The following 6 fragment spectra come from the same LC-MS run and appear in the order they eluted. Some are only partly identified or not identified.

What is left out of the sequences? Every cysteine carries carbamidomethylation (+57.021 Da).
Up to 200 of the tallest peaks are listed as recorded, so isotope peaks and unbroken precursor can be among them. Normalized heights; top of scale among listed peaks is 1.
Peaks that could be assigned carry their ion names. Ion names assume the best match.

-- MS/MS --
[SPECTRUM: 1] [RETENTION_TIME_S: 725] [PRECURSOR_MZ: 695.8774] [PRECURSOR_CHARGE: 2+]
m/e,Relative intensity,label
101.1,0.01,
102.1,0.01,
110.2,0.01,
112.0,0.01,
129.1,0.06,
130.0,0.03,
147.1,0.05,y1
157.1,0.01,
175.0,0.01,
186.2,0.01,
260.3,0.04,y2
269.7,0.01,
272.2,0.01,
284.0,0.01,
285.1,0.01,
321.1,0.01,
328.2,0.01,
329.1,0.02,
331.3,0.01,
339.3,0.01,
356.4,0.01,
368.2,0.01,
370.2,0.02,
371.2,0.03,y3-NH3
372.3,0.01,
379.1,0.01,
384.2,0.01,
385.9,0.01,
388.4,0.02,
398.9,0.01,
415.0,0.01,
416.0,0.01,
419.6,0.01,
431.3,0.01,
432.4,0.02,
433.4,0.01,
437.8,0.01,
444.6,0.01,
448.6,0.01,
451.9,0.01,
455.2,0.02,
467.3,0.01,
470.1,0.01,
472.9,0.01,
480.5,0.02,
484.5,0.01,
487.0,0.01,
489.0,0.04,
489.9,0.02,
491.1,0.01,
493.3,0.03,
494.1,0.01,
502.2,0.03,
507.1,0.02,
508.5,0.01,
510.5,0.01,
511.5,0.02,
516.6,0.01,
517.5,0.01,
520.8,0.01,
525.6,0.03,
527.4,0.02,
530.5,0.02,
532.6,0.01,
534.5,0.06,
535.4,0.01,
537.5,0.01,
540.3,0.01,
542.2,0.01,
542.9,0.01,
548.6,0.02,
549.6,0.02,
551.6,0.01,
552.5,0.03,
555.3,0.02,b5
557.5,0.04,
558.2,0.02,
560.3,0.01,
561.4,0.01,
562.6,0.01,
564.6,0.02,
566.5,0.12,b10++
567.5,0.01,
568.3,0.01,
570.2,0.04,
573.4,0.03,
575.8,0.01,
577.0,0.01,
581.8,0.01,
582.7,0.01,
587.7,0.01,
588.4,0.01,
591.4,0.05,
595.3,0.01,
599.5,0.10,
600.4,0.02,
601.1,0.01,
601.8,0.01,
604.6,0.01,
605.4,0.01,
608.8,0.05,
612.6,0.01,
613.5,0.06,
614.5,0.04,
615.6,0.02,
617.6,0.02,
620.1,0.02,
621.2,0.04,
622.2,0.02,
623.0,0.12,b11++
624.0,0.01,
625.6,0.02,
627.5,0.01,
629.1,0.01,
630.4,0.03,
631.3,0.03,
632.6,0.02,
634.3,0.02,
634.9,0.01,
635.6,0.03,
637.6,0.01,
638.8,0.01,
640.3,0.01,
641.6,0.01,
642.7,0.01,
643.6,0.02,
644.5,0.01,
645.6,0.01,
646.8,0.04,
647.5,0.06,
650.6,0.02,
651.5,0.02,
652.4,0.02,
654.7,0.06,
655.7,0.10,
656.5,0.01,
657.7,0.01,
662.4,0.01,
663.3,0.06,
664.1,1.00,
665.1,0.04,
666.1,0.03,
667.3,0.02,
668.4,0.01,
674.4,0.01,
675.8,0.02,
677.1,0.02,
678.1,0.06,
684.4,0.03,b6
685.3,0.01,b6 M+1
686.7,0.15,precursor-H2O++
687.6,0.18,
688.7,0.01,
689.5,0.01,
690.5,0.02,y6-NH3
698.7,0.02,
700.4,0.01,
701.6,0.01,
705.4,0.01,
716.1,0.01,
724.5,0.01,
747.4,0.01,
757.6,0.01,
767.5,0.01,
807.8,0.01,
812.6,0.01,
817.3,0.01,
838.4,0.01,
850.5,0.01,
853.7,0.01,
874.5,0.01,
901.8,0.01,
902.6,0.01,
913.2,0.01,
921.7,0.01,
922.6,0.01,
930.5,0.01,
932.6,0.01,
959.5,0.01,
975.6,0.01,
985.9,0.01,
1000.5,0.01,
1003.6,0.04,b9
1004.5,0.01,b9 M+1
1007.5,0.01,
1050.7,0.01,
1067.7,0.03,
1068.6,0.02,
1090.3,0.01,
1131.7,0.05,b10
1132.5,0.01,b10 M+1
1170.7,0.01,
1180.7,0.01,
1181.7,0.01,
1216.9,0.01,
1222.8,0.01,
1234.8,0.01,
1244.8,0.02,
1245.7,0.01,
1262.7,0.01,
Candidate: RKAQAEM[Oxidation]ATQIK
Probability correct: 0.90
Competing matches: nothing close

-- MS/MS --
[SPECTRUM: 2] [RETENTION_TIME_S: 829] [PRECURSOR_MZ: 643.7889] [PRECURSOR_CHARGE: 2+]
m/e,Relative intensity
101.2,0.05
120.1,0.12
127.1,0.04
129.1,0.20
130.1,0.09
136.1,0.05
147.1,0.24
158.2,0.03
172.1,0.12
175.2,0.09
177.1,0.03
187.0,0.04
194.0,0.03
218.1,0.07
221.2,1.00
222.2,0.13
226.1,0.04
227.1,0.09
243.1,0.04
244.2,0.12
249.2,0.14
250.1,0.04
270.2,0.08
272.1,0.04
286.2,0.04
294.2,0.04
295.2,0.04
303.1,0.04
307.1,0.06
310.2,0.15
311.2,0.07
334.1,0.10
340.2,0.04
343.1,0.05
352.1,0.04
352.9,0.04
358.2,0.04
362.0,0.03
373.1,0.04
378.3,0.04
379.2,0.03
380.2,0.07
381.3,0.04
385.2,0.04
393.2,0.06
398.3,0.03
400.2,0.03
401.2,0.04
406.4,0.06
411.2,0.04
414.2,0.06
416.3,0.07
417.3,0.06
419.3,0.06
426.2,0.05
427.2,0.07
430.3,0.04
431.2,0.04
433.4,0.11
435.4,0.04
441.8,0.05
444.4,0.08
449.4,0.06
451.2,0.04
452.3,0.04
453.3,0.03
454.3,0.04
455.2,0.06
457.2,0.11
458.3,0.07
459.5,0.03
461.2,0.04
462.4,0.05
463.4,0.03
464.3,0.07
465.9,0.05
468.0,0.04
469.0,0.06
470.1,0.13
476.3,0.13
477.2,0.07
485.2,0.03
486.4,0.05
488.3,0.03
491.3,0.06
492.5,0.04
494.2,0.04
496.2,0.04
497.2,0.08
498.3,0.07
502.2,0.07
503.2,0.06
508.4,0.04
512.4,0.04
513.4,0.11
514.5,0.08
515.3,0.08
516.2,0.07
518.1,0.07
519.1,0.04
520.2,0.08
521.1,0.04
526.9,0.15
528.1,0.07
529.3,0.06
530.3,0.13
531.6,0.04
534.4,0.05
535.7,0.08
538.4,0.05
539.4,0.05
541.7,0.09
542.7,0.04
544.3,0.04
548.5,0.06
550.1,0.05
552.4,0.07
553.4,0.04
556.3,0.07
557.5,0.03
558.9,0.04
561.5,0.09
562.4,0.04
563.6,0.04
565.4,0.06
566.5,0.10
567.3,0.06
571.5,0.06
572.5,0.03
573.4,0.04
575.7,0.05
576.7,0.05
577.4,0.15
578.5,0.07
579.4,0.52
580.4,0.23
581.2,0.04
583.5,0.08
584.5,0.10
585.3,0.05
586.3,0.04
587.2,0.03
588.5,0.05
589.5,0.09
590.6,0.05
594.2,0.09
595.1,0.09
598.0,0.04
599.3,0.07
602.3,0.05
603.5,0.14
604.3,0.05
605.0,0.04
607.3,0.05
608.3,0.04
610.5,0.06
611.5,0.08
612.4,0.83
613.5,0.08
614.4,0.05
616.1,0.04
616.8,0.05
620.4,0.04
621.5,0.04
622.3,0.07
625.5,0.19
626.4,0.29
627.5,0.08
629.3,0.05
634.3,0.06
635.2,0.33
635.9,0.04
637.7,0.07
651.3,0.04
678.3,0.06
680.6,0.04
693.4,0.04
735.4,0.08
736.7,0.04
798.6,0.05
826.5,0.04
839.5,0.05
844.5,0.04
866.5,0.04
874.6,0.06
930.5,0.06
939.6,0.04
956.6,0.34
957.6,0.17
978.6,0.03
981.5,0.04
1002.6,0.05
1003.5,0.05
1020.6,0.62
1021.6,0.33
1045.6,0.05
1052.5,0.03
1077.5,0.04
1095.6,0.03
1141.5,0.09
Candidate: no peptide assigned

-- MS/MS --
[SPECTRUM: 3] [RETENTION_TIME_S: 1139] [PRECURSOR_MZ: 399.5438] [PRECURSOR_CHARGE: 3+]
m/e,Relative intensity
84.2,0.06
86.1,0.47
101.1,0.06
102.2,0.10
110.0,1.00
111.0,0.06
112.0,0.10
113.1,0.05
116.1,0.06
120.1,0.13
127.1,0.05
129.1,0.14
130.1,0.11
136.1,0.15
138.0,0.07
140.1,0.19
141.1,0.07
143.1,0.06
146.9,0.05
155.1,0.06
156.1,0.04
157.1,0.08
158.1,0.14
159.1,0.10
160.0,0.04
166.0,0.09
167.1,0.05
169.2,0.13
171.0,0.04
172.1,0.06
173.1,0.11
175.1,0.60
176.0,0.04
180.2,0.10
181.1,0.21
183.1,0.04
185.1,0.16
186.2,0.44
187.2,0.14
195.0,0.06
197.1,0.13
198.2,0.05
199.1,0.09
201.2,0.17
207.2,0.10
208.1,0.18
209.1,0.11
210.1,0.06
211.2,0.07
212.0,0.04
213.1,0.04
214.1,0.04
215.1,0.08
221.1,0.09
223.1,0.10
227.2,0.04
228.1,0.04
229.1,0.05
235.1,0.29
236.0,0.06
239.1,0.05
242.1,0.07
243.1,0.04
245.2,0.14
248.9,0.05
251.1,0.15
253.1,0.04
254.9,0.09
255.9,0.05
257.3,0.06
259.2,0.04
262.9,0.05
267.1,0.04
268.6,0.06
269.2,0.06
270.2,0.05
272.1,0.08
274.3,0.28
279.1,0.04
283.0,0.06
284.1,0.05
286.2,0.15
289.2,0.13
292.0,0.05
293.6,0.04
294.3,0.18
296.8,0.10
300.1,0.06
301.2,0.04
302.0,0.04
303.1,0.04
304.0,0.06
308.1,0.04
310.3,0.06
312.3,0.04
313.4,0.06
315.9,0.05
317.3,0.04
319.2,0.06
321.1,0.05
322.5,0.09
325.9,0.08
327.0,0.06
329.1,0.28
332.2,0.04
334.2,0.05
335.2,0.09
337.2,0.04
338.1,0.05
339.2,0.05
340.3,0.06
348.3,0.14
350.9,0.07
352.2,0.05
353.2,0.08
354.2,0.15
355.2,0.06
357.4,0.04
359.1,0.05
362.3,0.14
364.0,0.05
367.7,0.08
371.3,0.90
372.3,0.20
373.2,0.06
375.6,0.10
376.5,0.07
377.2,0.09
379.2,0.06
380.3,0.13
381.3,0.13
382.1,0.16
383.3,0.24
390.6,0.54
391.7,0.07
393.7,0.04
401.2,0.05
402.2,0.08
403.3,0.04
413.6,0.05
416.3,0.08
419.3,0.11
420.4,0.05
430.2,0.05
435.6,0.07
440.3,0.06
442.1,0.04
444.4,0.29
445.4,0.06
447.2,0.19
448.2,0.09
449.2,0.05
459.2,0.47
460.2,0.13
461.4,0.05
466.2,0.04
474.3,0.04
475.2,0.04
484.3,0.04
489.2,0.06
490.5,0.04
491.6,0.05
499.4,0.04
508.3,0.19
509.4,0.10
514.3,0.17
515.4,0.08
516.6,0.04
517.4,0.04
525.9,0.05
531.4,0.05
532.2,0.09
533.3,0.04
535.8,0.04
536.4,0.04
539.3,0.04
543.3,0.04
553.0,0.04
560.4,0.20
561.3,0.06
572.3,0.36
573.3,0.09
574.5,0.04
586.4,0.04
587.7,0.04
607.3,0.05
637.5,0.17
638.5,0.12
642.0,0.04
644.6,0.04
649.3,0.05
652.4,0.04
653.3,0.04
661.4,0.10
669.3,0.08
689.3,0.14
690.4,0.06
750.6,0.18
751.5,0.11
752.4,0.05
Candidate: no reliable match

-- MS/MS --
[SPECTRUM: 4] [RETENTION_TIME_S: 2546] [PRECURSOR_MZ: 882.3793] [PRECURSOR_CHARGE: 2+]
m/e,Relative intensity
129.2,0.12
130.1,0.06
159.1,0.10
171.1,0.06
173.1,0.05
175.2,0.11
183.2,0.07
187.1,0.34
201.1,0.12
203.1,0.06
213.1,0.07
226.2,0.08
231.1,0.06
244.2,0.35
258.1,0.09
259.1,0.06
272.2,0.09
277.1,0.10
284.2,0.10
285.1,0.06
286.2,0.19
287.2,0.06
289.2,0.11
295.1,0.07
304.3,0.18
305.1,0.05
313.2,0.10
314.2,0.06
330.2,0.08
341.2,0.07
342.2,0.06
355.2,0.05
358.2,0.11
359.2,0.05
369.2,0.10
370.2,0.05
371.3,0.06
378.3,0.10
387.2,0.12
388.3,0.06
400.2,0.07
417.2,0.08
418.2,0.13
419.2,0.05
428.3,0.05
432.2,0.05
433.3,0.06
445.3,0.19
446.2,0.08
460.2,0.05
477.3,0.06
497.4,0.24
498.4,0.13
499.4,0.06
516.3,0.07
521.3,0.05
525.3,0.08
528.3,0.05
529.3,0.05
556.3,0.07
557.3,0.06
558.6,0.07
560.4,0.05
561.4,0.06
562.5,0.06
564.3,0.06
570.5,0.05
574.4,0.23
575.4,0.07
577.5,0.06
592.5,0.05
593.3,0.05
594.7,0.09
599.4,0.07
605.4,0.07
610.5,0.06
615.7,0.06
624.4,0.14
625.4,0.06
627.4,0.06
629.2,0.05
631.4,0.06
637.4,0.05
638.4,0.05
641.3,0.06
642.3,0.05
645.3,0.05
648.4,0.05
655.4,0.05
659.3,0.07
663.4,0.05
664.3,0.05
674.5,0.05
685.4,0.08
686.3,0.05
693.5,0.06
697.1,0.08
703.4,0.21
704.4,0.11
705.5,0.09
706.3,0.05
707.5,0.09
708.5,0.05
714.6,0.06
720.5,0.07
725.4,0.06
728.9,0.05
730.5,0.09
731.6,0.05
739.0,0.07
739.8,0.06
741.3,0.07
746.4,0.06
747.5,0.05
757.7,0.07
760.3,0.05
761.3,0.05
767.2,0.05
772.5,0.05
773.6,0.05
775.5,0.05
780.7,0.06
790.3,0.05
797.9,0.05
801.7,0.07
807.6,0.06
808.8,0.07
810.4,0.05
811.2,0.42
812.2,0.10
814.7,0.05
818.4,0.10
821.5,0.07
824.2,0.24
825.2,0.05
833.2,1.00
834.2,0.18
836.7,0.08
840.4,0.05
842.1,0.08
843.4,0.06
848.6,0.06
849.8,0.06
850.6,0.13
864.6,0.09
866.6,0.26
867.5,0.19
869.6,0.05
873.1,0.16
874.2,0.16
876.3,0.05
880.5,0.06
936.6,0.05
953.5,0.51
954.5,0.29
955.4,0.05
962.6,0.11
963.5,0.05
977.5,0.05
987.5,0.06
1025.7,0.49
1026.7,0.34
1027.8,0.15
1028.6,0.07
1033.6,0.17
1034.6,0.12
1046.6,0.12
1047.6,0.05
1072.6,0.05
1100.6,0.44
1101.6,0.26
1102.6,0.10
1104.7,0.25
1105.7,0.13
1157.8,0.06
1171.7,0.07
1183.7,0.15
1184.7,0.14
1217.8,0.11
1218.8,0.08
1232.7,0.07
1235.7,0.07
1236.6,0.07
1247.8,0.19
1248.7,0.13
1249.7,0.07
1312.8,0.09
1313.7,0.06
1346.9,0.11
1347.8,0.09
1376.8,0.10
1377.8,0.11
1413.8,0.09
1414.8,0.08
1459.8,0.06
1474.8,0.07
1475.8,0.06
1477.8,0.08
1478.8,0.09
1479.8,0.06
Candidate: no confident match

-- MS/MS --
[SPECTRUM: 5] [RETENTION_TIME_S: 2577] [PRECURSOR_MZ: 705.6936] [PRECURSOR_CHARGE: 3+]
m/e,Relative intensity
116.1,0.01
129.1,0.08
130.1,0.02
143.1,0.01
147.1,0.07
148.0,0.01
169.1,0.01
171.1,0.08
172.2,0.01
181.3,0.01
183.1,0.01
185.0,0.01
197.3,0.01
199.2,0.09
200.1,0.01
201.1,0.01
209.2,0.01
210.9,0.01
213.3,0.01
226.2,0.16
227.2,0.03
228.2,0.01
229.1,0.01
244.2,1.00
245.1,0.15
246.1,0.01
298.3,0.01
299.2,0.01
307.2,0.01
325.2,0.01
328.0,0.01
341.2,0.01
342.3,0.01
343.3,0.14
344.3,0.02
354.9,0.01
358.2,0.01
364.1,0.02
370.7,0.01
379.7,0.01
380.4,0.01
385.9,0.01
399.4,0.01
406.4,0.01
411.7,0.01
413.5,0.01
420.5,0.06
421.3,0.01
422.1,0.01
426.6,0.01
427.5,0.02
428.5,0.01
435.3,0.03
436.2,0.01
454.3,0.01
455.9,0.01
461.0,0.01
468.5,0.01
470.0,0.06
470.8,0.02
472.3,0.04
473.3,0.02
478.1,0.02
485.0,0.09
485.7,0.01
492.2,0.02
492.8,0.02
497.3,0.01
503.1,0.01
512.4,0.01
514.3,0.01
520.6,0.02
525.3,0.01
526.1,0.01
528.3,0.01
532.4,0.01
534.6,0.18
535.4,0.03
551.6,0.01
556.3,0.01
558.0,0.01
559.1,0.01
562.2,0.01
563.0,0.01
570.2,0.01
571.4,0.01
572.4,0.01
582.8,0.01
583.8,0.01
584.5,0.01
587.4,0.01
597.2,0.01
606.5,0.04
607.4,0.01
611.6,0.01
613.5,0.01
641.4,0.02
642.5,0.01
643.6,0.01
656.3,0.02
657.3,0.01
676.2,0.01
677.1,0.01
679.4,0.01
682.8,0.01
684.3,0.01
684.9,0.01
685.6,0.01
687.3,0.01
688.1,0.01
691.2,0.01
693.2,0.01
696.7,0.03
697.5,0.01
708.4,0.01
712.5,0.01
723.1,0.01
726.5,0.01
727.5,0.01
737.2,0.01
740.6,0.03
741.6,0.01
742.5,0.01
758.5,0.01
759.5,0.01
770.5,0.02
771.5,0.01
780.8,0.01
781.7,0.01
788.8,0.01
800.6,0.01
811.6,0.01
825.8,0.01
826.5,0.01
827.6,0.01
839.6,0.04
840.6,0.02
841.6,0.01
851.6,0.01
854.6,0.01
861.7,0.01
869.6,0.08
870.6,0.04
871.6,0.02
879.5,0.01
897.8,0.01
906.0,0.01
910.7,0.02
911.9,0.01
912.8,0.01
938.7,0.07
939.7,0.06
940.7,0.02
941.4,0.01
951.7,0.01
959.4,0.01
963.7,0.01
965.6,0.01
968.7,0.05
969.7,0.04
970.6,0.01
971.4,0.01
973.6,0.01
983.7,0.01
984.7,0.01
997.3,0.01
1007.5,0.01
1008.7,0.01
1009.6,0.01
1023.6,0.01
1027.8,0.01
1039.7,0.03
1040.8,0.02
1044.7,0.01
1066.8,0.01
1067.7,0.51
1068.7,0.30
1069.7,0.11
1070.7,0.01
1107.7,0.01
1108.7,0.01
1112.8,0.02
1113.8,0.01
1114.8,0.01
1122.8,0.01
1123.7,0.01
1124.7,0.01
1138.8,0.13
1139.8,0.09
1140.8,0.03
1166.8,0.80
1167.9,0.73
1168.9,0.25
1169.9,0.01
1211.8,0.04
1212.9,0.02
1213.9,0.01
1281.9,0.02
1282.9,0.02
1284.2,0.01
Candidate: unknown

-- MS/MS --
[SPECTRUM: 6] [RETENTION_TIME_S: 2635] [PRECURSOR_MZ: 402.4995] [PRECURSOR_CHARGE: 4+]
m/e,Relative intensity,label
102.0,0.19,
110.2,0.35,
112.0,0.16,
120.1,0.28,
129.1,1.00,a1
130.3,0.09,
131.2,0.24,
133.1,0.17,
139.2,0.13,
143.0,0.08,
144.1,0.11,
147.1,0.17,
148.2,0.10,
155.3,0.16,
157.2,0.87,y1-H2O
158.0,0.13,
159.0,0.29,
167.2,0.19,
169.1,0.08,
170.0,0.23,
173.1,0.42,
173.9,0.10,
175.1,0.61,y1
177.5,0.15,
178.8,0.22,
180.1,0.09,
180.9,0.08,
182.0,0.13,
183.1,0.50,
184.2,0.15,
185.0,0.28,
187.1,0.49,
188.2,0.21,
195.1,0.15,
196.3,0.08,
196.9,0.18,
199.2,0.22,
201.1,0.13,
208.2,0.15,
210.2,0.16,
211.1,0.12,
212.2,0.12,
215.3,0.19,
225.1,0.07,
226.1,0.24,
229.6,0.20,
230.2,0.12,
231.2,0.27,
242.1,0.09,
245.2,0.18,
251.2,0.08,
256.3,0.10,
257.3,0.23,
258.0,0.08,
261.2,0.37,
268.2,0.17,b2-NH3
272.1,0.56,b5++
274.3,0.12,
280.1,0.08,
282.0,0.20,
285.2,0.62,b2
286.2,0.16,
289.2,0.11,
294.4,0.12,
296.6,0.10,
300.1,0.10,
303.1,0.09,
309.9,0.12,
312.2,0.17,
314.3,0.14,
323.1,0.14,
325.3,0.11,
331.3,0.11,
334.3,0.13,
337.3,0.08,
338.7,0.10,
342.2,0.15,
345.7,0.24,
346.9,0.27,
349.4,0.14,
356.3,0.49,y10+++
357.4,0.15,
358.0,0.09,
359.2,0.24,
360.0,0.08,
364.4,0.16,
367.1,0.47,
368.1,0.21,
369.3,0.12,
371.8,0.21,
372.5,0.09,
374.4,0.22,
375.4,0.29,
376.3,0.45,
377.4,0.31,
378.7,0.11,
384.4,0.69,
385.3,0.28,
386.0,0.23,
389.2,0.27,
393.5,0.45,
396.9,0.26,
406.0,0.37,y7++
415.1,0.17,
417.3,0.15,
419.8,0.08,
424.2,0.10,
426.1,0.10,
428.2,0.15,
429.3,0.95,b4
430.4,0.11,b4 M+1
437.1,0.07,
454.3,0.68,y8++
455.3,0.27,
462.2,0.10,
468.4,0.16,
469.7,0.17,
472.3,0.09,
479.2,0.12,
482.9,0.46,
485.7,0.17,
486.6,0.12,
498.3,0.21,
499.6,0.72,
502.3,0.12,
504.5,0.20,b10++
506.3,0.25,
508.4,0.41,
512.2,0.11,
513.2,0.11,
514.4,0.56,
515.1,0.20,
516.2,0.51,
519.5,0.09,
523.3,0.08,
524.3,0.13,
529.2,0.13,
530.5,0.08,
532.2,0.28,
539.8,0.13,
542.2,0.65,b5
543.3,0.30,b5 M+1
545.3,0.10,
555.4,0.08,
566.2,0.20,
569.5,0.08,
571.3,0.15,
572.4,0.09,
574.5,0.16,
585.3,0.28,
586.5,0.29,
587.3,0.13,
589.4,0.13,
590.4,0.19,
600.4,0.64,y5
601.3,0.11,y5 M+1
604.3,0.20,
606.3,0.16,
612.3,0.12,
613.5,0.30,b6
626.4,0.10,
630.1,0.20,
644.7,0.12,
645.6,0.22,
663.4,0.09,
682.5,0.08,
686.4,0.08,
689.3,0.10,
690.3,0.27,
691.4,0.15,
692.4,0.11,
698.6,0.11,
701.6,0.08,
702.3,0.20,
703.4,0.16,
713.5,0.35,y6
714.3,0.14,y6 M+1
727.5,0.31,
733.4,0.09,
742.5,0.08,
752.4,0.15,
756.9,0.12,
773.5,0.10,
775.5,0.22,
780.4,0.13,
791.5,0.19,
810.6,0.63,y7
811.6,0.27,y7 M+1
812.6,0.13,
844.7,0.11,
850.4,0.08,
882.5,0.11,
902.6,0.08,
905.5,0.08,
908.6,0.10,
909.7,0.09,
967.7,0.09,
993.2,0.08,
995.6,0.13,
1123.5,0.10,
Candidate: RQSGLASPPLALIKR
Probability correct: 0.99
Competing matches: nothing close

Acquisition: The sample is from Toxoplasma gondii. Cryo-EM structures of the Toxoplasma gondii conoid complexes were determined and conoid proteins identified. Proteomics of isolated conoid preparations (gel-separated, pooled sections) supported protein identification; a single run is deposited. Proteins were digested with trypsin. These spectra were measured on Orbitrap Eclipse. Fragments were measured at unit resolution, so match them within 0.5 m/z.